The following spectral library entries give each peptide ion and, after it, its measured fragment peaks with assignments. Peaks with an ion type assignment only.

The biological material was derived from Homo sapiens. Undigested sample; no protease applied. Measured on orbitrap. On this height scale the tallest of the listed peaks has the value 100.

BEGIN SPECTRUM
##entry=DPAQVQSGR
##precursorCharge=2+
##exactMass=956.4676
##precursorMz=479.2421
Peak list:
Peak: 70.066 / 45 imm. P
Peak: 72.082 / 9 imm. V
Peak: 84.045 / 6 imm. Q-NH3
Peak: 101.072 / 12 imm. Q
Peak: 141.102 / 8 int PA-CO
Peak: 169.098 / 10 int PA
Peak: 175.120 / 12 y1
Peak: 185.093 / 49 a2
Peak: 200.103 / 9 int AQ
Peak: 213.088 / 45 b2
Peak: 266.115 / 12 b3-H2O
Peak: 284.124 / 35 b3
Peak: 297.157 / 11 int PAQ
Peak: 319.174 / 19 y3
Peak: 412.185 / 21 b4
Peak: 430.207 / 8 y4-NH3
Peak: 447.231 / 58 y4
Peak: 511.250 / 7 b5
Peak: 546.300 / 100 y5
Peak: 656.346 / 14 y6-H2O
Peak: 657.334 / 26 y6-NH3
Peak: 674.359 / 91 y6
Peak: 728.373 / 8 y7-NH3
Peak: 745.395 / 69 y7
Peak: 825.431 / 13 y8-NH3
Peak: 842.448 / 37 y8
END SPECTRUM
ID confidence: 0.99

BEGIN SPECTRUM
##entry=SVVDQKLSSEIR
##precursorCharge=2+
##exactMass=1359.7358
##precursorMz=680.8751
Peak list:
Peak: 101.070 / 3 imm. Q
Peak: 159.113 / 20 a2
Peak: 175.119 / 11 y1
Peak: 187.108 / 27 b2
Peak: 201.124 / 3 int LS
Peak: 215.102 / 2 int VD
Peak: 244.092 / 4 int DQ
Peak: 286.176 / 5 b3
Peak: 288.203 / 14 y2
Peak: 343.163 / 3 int VDQ
Peak: 401.204 / 2 b4
Peak: 472.270 / 6 y8-NH3^2+
Peak: 480.776 / 6 y8^2+
Peak: 504.277 / 4 y4
Peak: 538.290 / 5 y9^2+
Peak: 591.311 / 19 y5
Peak: 672.361 / 3 p-NH3^2+
Peak: 704.396 / 31 y6
Peak: 770.440 / 2 b7
Peak: 832.492 / 26 y7
Peak: 942.530 / 17 y8-H2O
Peak: 960.541 / 12 y8
Peak: 1075.573 / 27 y9
Peak: 1174.638 / 42 y10
Peak: 1360.750 / 100 p
END SPECTRUM
ID confidence: 0.99

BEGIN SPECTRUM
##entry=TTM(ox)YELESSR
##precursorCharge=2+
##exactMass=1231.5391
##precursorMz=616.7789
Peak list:
Peak: 86.097 / 11 imm. L/I
Peak: 102.056 / 3 imm. E
Peak: 136.076 / 6 imm. Y
Peak: 175.105 / 16 a2
Peak: 175.121 / 6 y1
Peak: 185.092 / 8 b2-H2O
Peak: 203.103 / 15 b2
Peak: 249.091 / 7 int TM(ox)
Peak: 283.112 / 12 int M(ox)Y-CO
Peak: 311.107 / 4 int M(ox)Y
Peak: 332.126 / 5 b3-H2O
Peak: 349.183 / 16 y3
Peak: 350.139 / 5 b3
Peak: 440.150 / 3 int M(ox)YE
Peak: 478.226 / 25 y4
Peak: 591.311 / 46 y5
Peak: 702.339 / 6 y6-H2O
Peak: 720.354 / 52 y6
Peak: 883.416 / 100 y7
Peak: 966.453 / 64 y8-CH4SO
Peak: 1030.450 / 36 y8
END SPECTRUM
ID confidence: 0.99

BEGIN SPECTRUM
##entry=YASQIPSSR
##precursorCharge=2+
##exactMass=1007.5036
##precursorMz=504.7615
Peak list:
Peak: 70.066 / 21 imm. P
Peak: 84.045 / 6 imm. Q-NH3
Peak: 86.097 / 19 imm. L/I
Peak: 112.087 / 4 imm. R-NH3
Peak: 136.076 / 49 imm. Y
Peak: 175.120 / 14 y1
Peak: 198.088 / 4 int SQ-H2O
Peak: 207.113 / 43 a2
Peak: 216.098 / 21 int SQ
Peak: 235.108 / 28 b2
Peak: 322.139 / 4 b3
Peak: 429.212 / 7 y4-NH3
Peak: 432.187 / 6 b4-H2O
Peak: 446.236 / 100 y4
Peak: 450.201 / 5 b4
Peak: 495.762 / 4 p-H2O^2+
Peak: 559.322 / 26 y5
Peak: 687.381 / 11 y6
Peak: 774.412 / 58 y7
Peak: 845.448 / 17 y8
END SPECTRUM
ID confidence: 0.99

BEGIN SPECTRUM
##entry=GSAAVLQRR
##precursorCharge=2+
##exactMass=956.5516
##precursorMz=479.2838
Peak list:
Peak: 112.088 / 1 imm. R-NH3
Peak: 175.119 / 3 y1
Peak: 198.088 / 2 b3-H2O
Peak: 216.099 / 2 b3
Peak: 287.135 / 3 b4
Peak: 442.254 / 1 y3-NH3
Peak: 555.338 / 5 y4-NH3
Peak: 654.405 / 3 y5-NH3
Peak: 725.442 / 2 y6-NH3
Peak: 742.468 / 1 y6
Peak: 783.447 / 2 b8
Peak: 813.506 / 2 y7
Peak: 957.560 / 100 p
END SPECTRUM
ID confidence: 0.99